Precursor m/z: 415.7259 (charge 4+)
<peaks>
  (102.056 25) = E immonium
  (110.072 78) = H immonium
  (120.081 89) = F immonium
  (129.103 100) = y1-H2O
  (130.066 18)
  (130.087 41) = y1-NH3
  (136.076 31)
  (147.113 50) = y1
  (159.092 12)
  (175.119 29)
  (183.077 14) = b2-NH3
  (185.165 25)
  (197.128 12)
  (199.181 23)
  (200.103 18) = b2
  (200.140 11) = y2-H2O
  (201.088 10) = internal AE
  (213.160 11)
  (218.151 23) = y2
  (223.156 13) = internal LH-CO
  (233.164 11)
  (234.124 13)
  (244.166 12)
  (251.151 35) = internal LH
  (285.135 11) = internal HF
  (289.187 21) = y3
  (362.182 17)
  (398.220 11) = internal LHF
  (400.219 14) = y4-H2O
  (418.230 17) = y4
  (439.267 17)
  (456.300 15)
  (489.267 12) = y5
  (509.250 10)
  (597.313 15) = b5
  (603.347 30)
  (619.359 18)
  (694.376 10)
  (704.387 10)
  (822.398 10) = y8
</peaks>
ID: AQLHFIKGEFAEAAK
Chance of being right: 99%
Chemical formula: C77H118N20O21 | Calculated monoisotopic mass: 1658.8780 Da | Matched intensity: 66% | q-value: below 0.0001 | Measured neutral mass: 1658.874 Da

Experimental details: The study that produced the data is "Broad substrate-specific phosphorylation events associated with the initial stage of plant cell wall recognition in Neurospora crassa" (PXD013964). Species of origin: Neurospora crassa. Sample details: strain: FGSC 2489; genotype: wild type; medium: Vogel's salts, pre-grown on 2% sucrose; treatment: D-galacturonic acid + L-rhamnose; dose: 1 mM each; time: 2 minute. For digestion, trypsin was used. The instrument used was Q Exactive.